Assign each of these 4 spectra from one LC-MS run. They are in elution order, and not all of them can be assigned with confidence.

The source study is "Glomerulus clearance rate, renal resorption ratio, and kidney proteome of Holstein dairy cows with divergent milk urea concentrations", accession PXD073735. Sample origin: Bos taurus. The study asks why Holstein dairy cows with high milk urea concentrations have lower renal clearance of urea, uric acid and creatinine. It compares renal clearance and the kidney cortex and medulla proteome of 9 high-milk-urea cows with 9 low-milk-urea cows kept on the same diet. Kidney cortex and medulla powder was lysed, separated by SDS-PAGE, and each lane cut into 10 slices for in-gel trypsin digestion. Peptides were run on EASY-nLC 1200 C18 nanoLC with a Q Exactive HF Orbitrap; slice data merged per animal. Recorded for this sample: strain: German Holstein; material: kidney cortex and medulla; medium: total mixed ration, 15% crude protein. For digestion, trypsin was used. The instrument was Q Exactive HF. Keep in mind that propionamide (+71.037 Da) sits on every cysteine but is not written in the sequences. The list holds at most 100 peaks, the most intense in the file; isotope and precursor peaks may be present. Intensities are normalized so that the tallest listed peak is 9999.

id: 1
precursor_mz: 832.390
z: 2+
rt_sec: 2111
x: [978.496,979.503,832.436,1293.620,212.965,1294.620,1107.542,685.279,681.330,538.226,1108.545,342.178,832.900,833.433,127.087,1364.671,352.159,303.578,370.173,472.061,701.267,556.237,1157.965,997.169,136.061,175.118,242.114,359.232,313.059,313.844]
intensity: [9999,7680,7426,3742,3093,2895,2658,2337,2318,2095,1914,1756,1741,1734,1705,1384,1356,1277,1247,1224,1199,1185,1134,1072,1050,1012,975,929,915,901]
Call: GPSGAGEEPSLSQYQR with an M+1 precursor (0.90)
Explained intensity: 64%; Organism: Bos taurus
Marked peaks: 978.496 (y8), 979.503 (y8 iso1), 1293.620 (y11), 1294.620 (y11 iso1), 1107.542 (y9), 685.279 (b8), 681.330 (y5), 538.226 (b7-H2O), 1108.545 (y9 iso1), 342.178 (a5), 127.087 (a2), 352.159 (b5-H2O), 370.173 (b5), 556.237 (b7), 175.118 (y1), 242.114 (b3)

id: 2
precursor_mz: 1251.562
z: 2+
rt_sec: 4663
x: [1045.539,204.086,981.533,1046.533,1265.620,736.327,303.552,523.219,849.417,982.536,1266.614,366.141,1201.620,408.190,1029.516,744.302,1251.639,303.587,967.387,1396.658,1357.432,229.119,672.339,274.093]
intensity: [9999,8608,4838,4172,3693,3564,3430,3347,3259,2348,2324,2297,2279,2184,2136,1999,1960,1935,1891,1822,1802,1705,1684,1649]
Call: EVMDTWTNQMGYPVLNVDNM[Oxidation]K with an M+1 precursor (0.90)
Explained intensity: 63%; Organism: Bos taurus
Marked peaks: 1045.539 (y9), 981.533 (y9-CH4SO), 1046.533 (y9 iso1), 1265.620 (y11), 736.327 (y6), 523.219 (y4), 849.417 (y7), 982.536 (y9-CH4SO iso1), 1266.614 (y11 iso1), 1201.620 (y11-CH4SO), 408.190 (y3), 744.302 (b6-H2O), 1396.658 (y12), 229.119 (b2)

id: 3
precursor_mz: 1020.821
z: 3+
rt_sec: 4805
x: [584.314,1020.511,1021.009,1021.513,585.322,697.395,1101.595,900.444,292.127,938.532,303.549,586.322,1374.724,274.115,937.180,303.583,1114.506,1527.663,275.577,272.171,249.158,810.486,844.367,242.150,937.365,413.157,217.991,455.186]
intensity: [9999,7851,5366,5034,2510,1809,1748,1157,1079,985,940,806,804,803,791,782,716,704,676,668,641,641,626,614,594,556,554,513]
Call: VSITCSGSSSNVGN[Deamidated]GYVSWYQLIPGSAPR with an M+2 precursor (0.70); or VSITCSGSSSN[Deamidated]VGNGYVSWYQLIPGSAPR with an M+2 precursor (0.15)
Marked peaks, assuming the first: 584.314 (y6), 585.322 (y6 iso1), 697.395 (y7), 1101.595 (y10), 292.127 (int. YQ), 938.532 (y9), 586.322 (y6 iso2), 1374.724 (y12), 272.171 (y2), 810.486 (y8), 242.150 (int. QL)

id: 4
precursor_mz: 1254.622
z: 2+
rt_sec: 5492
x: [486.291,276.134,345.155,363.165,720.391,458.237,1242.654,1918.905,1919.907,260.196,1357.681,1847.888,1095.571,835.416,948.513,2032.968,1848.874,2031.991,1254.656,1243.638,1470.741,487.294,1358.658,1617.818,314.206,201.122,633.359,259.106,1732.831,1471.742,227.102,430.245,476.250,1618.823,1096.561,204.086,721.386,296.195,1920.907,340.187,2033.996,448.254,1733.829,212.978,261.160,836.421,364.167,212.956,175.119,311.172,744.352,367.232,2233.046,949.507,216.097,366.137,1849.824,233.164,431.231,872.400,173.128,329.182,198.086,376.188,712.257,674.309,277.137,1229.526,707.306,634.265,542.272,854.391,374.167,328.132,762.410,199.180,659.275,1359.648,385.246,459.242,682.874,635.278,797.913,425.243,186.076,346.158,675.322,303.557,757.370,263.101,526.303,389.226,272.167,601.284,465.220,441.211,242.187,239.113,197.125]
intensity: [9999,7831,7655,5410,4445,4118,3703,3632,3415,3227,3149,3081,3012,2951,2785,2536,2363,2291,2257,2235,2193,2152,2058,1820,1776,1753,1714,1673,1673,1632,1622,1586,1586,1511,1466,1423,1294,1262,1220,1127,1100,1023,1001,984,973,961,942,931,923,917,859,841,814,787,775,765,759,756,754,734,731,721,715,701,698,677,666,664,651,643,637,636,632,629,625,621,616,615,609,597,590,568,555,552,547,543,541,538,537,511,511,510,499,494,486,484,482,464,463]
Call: FQSILADDFLDFFLDSFPELK with an M+1 precursor (0.99)
Explained intensity: 63%
Marked peaks: 486.291 (y4), 276.134 (b2), 345.155 (b3-H2O), 363.165 (b3), 720.391 (y6), 458.237 (b4-H2O), 1918.905 (y16), 1919.907 (y16 iso1), 260.196 (y2), 1095.571 (y9), 835.416 (y7), 2031.991 (y17), 1470.741 (y12), 487.294 (y4 iso1), 1617.818 (y13), 314.206 (int. SIL), 201.122 (int. SI), 633.359 (y5), 259.106 (b2-NH3), 1732.831 (y14), 1471.742 (y12 iso1), 227.102 (int. PE), 476.250 (b4), 1618.823 (y13 iso1), 296.195 (int. SIL-H2O), 1920.907 (y16 iso2), 340.187 (int. PEL), 448.254 (a4), 1733.829 (y14 iso1), 261.160 (int. FL), 836.421 (y7 iso1), 364.167 (b3 iso1), 311.172 (int. QSI-H2O), 216.097 (int. QS), 233.164 (int. FL-CO), 173.128 (int. SI-CO), 329.182 (int. QSI), 198.086 (int. QS-H2O), 376.188 (int. DFL), 277.137 (b2 iso1), 385.246 (int. SILA), 459.242 (b4-H2O iso1), 346.158 (b3-H2O iso1), 263.101 (int. DF), 242.187 (y2-H2O)